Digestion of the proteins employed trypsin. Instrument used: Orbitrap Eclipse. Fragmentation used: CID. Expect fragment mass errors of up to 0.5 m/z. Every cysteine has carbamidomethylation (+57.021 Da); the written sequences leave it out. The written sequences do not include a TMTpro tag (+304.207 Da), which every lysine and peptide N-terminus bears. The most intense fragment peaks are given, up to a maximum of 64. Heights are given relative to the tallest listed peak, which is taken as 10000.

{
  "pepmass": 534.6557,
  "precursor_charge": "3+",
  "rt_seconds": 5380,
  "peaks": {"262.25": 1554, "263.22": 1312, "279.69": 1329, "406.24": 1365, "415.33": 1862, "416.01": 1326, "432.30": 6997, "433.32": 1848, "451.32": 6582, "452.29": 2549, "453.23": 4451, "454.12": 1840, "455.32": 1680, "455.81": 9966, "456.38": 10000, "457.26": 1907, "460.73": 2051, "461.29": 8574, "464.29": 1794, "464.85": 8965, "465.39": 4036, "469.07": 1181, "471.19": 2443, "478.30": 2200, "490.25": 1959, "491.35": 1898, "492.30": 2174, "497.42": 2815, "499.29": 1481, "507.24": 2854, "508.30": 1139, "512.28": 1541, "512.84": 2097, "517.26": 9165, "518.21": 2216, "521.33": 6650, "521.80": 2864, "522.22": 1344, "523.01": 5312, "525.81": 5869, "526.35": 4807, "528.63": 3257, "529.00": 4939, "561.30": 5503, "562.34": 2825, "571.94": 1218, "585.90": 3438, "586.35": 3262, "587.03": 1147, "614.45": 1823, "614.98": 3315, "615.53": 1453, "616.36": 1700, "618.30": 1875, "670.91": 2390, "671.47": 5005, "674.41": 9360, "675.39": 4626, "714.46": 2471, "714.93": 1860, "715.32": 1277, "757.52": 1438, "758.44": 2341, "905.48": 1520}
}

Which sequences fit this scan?
GVPIGTVIEGLSR
ID confidence: 99%

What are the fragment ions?
262.25 y2, 432.30 y4, 561.30 y5, 674.41 y6, 523.01 y10^2+, 461.29 b2, 671.47 b4, 464.85 b7^2+, 521.33 b8^2+, 585.90 b9^2+, 614.45 b10^2+, 670.91 b11^2+, 714.46 b12^2+, 455.81 b7-H2O^2+, 415.33 b6^2+ or y4-NH3, 529.00 precursor-H2O^3+, 675.39 y6 isotope

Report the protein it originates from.
Adenine deaminase (KY5_2662c, A0A291Q7C1), residues 101 to 113.

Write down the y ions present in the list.
y2, y4, y5, y6 and y10.

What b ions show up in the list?
b2, b4, b7, b8, b9, b10, b11 and b12.

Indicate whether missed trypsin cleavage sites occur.
None were missed.